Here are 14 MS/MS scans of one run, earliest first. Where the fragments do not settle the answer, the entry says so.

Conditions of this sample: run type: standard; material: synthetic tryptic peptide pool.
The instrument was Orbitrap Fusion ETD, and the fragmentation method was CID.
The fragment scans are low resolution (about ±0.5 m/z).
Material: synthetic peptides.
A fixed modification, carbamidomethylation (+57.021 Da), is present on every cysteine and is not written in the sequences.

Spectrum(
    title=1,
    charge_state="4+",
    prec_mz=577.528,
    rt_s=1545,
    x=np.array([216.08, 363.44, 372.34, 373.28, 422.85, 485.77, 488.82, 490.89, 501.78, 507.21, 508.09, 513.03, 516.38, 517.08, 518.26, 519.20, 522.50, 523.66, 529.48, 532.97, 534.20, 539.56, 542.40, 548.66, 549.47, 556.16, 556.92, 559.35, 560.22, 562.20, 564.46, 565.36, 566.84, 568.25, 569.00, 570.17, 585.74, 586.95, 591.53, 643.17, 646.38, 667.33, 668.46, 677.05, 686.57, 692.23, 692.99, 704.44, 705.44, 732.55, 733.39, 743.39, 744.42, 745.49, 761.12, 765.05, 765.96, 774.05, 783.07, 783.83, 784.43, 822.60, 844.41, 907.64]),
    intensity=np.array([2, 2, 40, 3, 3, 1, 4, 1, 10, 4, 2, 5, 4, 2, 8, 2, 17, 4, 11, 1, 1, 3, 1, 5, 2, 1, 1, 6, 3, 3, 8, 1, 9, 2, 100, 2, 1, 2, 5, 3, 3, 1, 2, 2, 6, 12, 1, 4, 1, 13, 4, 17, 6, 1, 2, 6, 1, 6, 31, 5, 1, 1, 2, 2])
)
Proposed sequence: SKFIIDDHTDYQTPQGENAK 99%
Theoretical neutral mass: 2306.0815 Da; Bond coverage: 7 of 19; Order taken from the database: S1-D6, D7-D10, G16-K20
Peak labels:
- y5, 518.26
- y6, 646.38
- y7, 743.39
- y7++, 372.34
- y8++, 422.85
- b6, 704.44
- b10++, 586.95
- b11++, 668.46
- b12++, 732.55
- b13++, 783.07
- b13+++, 522.50
- b9++ or y14-H2O+++, 529.48
- y5 isotope, 519.20
- b6 isotope, 705.44
- y7 isotope, 744.42

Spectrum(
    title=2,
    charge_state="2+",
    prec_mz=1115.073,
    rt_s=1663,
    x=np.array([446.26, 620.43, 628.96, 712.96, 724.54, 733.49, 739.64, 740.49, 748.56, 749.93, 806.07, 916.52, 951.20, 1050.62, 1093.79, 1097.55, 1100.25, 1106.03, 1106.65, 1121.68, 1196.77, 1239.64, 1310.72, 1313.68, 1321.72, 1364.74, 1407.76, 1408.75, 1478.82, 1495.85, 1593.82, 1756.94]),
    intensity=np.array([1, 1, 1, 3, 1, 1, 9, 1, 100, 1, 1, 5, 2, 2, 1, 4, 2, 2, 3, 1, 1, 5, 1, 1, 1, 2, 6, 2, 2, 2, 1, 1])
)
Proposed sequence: GAQQAYDAPAPSRGSVQVALSR 90%
Theoretical neutral mass: 2228.1298 Da; Bond coverage: 4 of 21; Order taken from the database: G1-D7, P9-R13, G14-V18, A19-R22
Peak labels:
- y4, 446.26
- y9, 916.52
- y14++, 712.96
- y15++, 748.56
- b13, 1313.68
- y12-NH3, 1239.64
- y14-NH3, 1407.76
- y15-NH3, 1478.82
- y15-H2O++, 739.64
- prec-H2O++, 1106.03
- y14-NH3 isotope, 1408.75

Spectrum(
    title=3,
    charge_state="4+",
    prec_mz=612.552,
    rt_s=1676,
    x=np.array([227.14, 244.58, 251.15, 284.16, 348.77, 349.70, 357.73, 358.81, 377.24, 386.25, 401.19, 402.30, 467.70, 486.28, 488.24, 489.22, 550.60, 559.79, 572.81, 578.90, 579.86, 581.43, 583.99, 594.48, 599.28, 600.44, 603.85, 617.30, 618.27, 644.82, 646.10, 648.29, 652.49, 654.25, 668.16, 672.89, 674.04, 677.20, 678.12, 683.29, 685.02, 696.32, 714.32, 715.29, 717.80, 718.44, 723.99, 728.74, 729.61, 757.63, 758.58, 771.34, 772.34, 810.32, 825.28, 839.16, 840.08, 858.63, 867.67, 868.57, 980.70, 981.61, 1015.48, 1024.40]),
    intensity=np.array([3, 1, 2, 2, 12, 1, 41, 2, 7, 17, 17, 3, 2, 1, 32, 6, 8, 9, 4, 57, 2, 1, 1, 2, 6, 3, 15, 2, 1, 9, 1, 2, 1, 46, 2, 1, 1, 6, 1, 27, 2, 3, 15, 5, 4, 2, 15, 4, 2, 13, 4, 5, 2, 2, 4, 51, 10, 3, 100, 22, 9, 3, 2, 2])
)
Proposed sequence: DYDVHHLHRGLLGYGPESPER 99%
Theoretical neutral mass: 2446.1778 Da; Bond coverage: 7 of 20; Order taken from the database: D1-Y2, D3-G13, P19-R21
Peak labels:
- y3, 401.19
- y4, 488.24
- y5, 617.30
- y6, 714.32
- y6++, 357.73
- y7, 771.34
- y7++, 386.25
- y8++, 467.70
- y19+++, 723.99
- b13++, 757.63
- b14++, 839.16
- b14+++, 559.79
- b15++, 867.67
- b15+++, 578.90
- b17++, 980.70
- b17+++, 654.25
- b18+++, 683.29
- y5-H2O, 599.28
- y6-H2O, 696.32
- a2, 251.15
- y3 isotope, 402.30
- y4 isotope, 489.22
- y5-H2O isotope, 600.44
- y6 isotope, 715.29
- y7 isotope, 772.34

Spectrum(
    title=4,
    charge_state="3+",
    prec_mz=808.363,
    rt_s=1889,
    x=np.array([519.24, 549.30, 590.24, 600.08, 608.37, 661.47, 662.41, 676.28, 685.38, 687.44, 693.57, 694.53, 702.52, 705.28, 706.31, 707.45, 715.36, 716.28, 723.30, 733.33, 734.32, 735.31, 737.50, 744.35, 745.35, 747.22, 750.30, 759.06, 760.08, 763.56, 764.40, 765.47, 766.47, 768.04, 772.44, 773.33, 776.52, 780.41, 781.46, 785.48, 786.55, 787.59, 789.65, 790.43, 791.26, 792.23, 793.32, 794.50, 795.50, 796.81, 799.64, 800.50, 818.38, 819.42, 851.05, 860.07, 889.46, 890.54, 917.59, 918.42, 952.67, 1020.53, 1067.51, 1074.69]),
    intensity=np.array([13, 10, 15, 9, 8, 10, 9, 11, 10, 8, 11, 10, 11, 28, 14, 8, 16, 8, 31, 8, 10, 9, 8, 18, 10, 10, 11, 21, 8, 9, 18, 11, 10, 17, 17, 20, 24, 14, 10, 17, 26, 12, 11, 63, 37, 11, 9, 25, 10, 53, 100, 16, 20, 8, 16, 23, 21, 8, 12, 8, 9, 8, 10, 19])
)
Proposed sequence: QFTGCHGNAEISTMALDANETR 90%
Theoretical neutral mass: 2422.0642 Da; Bond coverage: 7 of 21; Order taken from the database: Q1-E10, S12-T13, A15-L16, N19-R22
Peak labels:
- y4, 519.24
- y5, 590.24
- y6, 705.28
- y8, 889.46
- y9, 1020.53
- y12++, 661.47
- b11++, 608.37
- b13++, 702.52
- b14++, 768.04
- b16++, 860.07
- b17++, 917.59
- y6-H2O, 687.44
- y7 or y15++, 818.38
- y20++ or b20++, 1074.69
- y6 isotope, 706.31
- y8 isotope, 890.54

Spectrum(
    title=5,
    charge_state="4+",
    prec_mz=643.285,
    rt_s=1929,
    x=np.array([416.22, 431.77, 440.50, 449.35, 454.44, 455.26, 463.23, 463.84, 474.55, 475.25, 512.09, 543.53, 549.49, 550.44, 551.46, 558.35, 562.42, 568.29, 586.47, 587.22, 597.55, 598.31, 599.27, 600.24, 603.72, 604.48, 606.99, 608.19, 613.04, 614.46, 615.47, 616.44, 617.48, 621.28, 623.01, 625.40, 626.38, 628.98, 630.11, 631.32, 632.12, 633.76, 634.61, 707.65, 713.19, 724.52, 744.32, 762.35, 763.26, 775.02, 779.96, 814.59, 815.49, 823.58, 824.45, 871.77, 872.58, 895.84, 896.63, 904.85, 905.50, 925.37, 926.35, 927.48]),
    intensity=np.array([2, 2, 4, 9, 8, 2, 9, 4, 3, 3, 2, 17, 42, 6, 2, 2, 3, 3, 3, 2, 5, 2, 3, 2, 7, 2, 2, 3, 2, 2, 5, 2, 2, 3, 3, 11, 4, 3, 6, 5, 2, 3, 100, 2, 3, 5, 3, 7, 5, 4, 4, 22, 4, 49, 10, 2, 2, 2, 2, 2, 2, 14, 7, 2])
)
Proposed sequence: EHNFSFYPTFQSHPNSSM[Oxidation]PGSR 90%
Theoretical neutral mass: 2569.1081 Da; Bond coverage: 2 of 21; Order taken from the database: E1-F6, P8-R22
Peak labels:
- y15++, 823.58
- y15+++, 549.49
- b6, 762.35
- b7, 925.37
- b7++, 463.23
- b7-H2O++, 454.44
- y10++ or y15-H2O+++, 543.53
- y21+++ or y15-H2O++, 814.59
- b6 isotope, 763.26
- b7 isotope, 926.35

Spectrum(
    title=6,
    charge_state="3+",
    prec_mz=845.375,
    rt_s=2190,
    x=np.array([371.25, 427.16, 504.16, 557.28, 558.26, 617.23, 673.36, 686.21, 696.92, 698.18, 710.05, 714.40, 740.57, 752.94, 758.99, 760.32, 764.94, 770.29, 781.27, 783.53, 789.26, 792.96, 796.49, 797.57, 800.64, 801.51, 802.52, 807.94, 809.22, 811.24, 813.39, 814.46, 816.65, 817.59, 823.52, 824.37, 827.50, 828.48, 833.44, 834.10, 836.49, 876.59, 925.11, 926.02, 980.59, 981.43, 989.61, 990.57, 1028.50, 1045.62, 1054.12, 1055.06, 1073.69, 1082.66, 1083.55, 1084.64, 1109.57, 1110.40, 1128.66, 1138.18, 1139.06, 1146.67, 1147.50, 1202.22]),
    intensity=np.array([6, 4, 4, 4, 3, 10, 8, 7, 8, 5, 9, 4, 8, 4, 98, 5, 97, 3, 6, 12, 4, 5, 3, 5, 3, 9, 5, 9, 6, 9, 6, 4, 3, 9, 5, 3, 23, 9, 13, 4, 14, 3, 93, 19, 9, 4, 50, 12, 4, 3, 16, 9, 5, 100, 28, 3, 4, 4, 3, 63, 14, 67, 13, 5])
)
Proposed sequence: LEQGEEPWFSEEEFSNQSHPK 99%
Theoretical neutral mass: 2533.1034 Da; Bond coverage: 9 of 20; Order taken from the database: W8-F9, S10-F14, S15-K21
Peak labels:
- y7, 797.57
- y12++, 710.05
- y14++, 876.59
- y15++, 925.11
- y15+++, 617.23
- y16++, 989.61
- y17++, 1054.12
- y18++, 1082.66
- y19++, 1146.67
- y19+++, 764.94
- y20+++, 807.94
- b3, 371.25
- b5, 557.28
- b6, 686.21
- y16-H2O++, 980.59
- y13++ or b7, 783.53

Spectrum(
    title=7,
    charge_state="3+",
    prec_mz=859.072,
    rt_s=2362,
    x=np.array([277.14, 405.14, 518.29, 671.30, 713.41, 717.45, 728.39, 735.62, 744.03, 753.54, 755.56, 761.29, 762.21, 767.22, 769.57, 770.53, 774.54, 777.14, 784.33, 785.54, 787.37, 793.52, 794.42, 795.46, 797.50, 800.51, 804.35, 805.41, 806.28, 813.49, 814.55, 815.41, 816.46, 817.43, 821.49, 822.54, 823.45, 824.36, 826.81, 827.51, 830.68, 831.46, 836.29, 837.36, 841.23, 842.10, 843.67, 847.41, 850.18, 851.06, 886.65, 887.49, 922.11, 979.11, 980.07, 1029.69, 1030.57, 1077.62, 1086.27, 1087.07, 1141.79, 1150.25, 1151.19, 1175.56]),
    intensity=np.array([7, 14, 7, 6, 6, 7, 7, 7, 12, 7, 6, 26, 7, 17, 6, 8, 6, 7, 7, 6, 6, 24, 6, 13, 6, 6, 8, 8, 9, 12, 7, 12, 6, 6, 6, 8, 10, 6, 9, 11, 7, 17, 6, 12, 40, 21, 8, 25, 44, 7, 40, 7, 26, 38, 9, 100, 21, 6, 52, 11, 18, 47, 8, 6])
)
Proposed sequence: FEQITNAWVQVSGDEAENCIHK 90%
Theoretical neutral mass: 2574.1809 Da; Bond coverage: 10 of 21; Order taken from the database: F1-E2, Q10-A16, N18-K22
Peak labels:
- y5, 671.30
- y6, 800.51
- y13++, 744.03
- y14++, 793.52
- y15++, 886.65
- y16++, 922.11
- y17++, 979.11
- y18++, 1029.69
- y19++, 1086.27
- y20++, 1150.25
- y20+++, 767.22
- b2, 277.14
- b3, 405.14
- b4, 518.29
- b7, 804.35
- b7-NH3, 787.37

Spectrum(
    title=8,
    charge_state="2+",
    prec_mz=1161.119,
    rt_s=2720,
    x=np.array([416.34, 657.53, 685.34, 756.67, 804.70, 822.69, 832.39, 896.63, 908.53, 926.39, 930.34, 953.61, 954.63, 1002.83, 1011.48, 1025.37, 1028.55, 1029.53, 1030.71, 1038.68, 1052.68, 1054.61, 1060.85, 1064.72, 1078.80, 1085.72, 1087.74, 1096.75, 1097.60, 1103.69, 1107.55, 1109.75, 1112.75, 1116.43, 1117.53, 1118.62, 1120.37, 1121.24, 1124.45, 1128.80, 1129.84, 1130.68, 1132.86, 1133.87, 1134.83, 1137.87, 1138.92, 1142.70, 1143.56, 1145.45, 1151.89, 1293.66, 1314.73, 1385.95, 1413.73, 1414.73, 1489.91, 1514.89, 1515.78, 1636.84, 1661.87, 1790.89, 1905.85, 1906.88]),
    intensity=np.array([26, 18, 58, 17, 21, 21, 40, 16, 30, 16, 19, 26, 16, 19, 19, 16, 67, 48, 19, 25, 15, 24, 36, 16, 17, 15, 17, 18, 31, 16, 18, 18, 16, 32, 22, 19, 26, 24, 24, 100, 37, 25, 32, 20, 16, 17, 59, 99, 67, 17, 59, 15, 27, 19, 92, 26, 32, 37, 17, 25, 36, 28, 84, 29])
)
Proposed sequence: MAAAALRFPVQGTVTFEDVAVK 99%
Theoretical neutral mass: 2320.2249 Da; Bond coverage: 10 of 21; Order taken from the database: M1-R7, P9-V10, Q11-T13, V19-A20, V21-K22
Peak labels:
- y4, 416.34
- y8, 908.53
- y12, 1293.66
- y14, 1489.91
- y15, 1636.84
- b7, 685.34
- b8, 832.39
- b10, 1028.55
- b13, 1314.73
- b14, 1413.73
- b15, 1514.89
- b16, 1661.87
- b17, 1790.89
- b20++, 1038.68
- b10-NH3, 1011.48
- y17++ or b18++, 953.61
- b18 or y17, 1905.85
- prec-H2O++, 1151.89
- b10 isotope, 1029.53
- b14 isotope, 1414.73
- b15 isotope, 1515.78

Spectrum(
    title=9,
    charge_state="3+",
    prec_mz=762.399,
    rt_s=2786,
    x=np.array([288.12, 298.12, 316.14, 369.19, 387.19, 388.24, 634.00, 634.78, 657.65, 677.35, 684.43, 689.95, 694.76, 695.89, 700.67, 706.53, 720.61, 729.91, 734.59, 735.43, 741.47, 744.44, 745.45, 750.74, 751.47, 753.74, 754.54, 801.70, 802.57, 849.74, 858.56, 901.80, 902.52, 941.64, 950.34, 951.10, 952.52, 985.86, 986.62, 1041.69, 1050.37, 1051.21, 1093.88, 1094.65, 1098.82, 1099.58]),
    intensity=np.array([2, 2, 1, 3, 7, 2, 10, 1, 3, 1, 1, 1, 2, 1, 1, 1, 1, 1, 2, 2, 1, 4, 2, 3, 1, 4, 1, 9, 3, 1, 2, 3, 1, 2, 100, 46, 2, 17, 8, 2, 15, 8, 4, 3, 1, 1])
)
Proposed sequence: VSEAPSLPVVFIDGHYLGGAEK 90%
Theoretical neutral mass: 2284.1739 Da; Bond coverage: 6 of 21; Order taken from the database: S6-L7, P8-K22
Peak labels:
- y15++, 801.70
- y17++, 901.80
- y18++, 950.34
- y18+++, 634.00
- y19++, 985.86
- y19+++, 657.65
- y20++, 1050.37
- y21++, 1093.88
- b3-H2O, 298.12
- a3, 288.12

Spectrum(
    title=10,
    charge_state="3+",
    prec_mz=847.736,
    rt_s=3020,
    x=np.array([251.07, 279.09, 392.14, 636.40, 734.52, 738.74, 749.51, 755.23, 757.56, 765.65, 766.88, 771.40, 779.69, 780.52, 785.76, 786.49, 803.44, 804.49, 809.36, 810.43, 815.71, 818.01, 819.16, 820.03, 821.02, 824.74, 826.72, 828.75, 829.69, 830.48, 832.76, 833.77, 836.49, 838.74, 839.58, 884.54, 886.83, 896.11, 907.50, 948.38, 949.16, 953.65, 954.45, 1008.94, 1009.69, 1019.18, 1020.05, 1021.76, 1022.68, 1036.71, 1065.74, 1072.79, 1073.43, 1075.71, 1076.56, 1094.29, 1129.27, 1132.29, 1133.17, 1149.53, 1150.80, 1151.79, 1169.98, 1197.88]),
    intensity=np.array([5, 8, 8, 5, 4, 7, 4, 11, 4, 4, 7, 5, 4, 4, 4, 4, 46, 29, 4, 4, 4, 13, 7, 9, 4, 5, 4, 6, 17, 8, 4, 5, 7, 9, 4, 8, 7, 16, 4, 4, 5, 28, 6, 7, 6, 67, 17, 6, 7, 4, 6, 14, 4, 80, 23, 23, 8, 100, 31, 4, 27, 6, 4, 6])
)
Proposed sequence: FMILMDGVHPEMDTCIIVEYK 90%
Theoretical neutral mass: 2540.1823 Da; Bond coverage: 6 of 20; Order taken from the database: F1-M2, G7-V8, H9-K21
Peak labels:
- y13++, 818.01
- y15++, 896.11
- y16++, 953.65
- y17++, 1019.18
- y18++, 1075.71
- y19++, 1132.29
- y19+++, 755.23
- b2, 279.09
- b3, 392.14
- a2, 251.07

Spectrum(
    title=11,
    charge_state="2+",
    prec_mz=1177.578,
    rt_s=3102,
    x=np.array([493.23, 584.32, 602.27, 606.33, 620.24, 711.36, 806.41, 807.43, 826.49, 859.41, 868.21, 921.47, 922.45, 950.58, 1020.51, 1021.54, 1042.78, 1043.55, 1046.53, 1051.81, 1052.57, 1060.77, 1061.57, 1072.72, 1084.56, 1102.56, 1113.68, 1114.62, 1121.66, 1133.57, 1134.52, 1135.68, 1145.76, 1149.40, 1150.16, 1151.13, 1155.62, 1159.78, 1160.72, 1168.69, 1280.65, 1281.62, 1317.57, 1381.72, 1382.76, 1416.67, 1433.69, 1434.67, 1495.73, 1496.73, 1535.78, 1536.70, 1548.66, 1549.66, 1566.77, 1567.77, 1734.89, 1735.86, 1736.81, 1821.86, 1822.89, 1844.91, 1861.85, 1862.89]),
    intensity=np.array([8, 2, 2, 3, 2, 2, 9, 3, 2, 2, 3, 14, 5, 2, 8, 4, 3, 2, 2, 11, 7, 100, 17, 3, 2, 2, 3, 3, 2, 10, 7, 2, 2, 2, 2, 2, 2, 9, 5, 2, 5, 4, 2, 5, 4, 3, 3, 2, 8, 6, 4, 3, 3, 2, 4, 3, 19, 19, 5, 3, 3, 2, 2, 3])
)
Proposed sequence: SFPNSSPAANTFLVDSLISACR 99%
Theoretical neutral mass: 2353.1372 Da; Bond coverage: 13 of 21; Order taken from the database: S1-F2, P3-S5, P7-A8, S16-L17, S19-R22
Peak labels:
- y4, 493.23
- y5, 606.33
- y7, 806.41
- y8, 921.47
- y9, 1020.51
- y10, 1133.57
- y11, 1280.65
- y12, 1381.72
- y13, 1495.73
- y14, 1566.77
- y16, 1734.89
- y17, 1821.86
- y20++, 1060.77
- b6, 620.24
- b9, 859.41
- b14, 1433.69
- b15, 1548.66
- b18, 1861.85
- y20-H2O++, 1051.81
- b6-H2O, 602.27
- b13-NH3, 1317.57
- b14-NH3, 1416.67
- b18-NH3, 1844.91
- y7 isotope, 807.43
- y8 isotope, 922.45
- y9 isotope, 1021.54
- y10 isotope, 1134.52
- y11 isotope, 1281.62
- y12 isotope, 1382.76
- b14 isotope, 1434.67
- y13 isotope, 1496.73
- b15 isotope, 1549.66
- y14 isotope, 1567.77
- y16 isotope, 1735.86
- y17 isotope, 1822.89
- b18 isotope, 1862.89

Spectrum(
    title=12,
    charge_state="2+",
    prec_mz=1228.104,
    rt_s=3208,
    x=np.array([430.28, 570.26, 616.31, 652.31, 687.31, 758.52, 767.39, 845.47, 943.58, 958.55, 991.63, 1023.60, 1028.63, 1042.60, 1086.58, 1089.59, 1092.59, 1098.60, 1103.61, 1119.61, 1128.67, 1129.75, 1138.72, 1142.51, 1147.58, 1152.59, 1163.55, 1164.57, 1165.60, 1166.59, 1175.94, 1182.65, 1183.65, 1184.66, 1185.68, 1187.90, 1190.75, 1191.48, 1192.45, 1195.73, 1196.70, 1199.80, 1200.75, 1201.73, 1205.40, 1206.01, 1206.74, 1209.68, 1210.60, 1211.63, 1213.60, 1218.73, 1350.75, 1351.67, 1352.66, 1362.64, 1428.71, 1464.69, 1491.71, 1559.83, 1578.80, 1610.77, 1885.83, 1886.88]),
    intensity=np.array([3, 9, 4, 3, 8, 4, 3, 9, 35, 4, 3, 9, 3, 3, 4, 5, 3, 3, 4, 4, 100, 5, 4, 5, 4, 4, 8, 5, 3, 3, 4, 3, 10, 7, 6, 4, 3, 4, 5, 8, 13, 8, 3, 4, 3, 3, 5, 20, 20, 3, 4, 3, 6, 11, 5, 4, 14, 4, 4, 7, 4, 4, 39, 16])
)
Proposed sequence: AQPLCPPLSESWMLSAAWGPTR 99%
Theoretical neutral mass: 2454.1824 Da; Bond coverage: 13 of 21; Order taken from the database: A1-Q2, P3-L4, P6-L8, S11-W12, G19-R22
Peak labels:
- y4, 430.28
- y5, 616.31
- y6, 687.31
- y7, 758.52
- y8, 845.47
- y9, 958.55
- y10, 1089.59
- y12, 1362.64
- y13, 1491.71
- y14, 1578.80
- y17, 1885.83
- y17++, 943.58
- y18++, 1023.60
- y20++, 1128.67
- b5, 570.26
- b14, 1610.77
- y21-H2O++, 1183.65
- b11-NH3, 1163.55
- a11, 1152.59
- b11-NH3 isotope, 1164.57
- y17 isotope, 1886.88

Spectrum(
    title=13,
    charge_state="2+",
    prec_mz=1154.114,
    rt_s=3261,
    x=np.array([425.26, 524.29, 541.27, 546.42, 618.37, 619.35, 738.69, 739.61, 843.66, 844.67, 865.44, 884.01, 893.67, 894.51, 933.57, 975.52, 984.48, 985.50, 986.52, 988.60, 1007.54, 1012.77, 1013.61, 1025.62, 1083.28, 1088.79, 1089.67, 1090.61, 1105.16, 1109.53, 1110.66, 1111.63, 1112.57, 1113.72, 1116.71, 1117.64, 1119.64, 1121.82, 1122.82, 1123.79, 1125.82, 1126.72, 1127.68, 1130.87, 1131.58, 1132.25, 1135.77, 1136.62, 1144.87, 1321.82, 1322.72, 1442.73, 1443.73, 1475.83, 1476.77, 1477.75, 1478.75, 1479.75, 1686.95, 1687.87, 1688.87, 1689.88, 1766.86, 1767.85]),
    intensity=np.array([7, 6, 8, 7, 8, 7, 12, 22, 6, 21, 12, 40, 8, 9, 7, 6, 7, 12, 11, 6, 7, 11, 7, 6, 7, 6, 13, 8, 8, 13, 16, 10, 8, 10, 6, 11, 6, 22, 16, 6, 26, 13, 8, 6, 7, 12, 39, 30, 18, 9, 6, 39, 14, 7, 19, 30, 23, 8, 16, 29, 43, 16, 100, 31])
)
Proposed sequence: QLEAVPGGLPLDTELLDLSGNR 90%
Theoretical neutral mass: 2306.2118 Da; Bond coverage: 5 of 21; Order taken from the database: Q1-A4, P6-L9, P10-D12, T13-D17, L18-R22
Peak labels:
- y5, 546.42
- y10, 1117.64
- y13, 1442.73
- y17, 1766.86
- y17++, 884.01
- y18++, 933.57
- b5, 541.27
- b9, 865.44
- b4-NH3, 425.26
- b5-NH3, 524.29
- prec-H2O++, 1144.87
- y13 isotope, 1443.73
- y17 isotope, 1767.85

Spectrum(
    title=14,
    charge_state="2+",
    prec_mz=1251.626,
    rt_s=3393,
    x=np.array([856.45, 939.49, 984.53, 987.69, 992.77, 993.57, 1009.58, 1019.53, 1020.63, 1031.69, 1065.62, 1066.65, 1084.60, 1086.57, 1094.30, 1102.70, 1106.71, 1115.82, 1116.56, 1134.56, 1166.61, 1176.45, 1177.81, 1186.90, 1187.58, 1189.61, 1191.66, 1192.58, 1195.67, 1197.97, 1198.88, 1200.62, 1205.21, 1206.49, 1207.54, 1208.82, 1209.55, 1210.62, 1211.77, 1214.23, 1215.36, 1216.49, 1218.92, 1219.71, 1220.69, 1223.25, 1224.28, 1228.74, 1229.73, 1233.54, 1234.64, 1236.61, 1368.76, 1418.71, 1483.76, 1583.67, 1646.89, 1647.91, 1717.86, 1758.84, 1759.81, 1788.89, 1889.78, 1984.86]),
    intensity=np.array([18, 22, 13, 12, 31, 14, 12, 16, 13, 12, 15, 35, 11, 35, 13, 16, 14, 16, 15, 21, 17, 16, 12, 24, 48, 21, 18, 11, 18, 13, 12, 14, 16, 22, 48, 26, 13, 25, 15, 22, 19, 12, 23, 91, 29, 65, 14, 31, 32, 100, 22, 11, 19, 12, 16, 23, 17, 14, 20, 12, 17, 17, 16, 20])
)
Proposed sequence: ILEEKTAAYDIM[Oxidation]QEFMALELK 55% or ILEEKTAAYDIMQEFM[Oxidation]ALELK 35%
Too few site-determining ions to place the modification firmly.
Peak labels for the leading candidate:
- y11, 1368.76
- y12, 1483.76
- y13, 1646.89
- y14, 1717.86
- y15, 1788.89
- y16, 1889.78
- y17++, 1009.58
- b8, 856.45
- b9, 1019.53
- b10, 1134.56
- b10-H2O, 1116.56
- b11-H2O, 1229.73
- b9 isotope, 1020.63
- y13 isotope, 1647.91